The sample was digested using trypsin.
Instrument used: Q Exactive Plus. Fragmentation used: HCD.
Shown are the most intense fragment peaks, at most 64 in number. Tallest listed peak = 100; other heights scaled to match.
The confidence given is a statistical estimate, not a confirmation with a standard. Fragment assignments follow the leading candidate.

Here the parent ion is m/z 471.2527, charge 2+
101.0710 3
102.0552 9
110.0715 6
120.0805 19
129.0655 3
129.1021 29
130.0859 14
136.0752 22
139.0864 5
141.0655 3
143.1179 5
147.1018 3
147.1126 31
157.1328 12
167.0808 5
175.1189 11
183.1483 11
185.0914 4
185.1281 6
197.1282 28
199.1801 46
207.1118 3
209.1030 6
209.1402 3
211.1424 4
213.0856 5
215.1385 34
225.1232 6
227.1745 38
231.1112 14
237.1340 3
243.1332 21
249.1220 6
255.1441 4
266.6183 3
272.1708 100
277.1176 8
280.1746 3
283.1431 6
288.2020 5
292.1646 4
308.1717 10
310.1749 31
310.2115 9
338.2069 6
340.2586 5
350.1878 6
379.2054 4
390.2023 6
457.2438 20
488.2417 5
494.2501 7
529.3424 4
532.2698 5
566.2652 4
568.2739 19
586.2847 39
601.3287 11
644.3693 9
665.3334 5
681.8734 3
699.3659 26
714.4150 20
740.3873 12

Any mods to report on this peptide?
No modification to report.

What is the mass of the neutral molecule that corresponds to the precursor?
Subtract 1.00728 from the m/z and multiply the result by 2: 940.491 Da.

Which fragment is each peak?
102.0552 = a1; 120.0805 = imm(F); 129.1021 = y1-H2O; 130.0859 = y1-NH3; 136.0752 = imm(Y); 147.1126 = y1; 215.1385 = a2; 225.1232 = b2-H2O; 243.1332 = b2; 292.1646 = y2-H2O; 310.1749 = y2; 338.2069 = b3-H2O; 350.1878 = y5^2; 390.2023 = internal IEF; 457.2438 = y3; 568.2739 = y4-H2O; 586.2847 = y4; 699.3659 = y5

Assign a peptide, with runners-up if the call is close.
ELIEFYK (confidence 98%)
Likely interfering peptide: LLILTDPR, charge 2, m/z 470.80; its peaks: 175.1189 = y1; 227.1745 = b2; 272.1708 = y2; 340.2586 = b3; 488.2417 = y4; 601.3287 = y5; 714.4150 = y6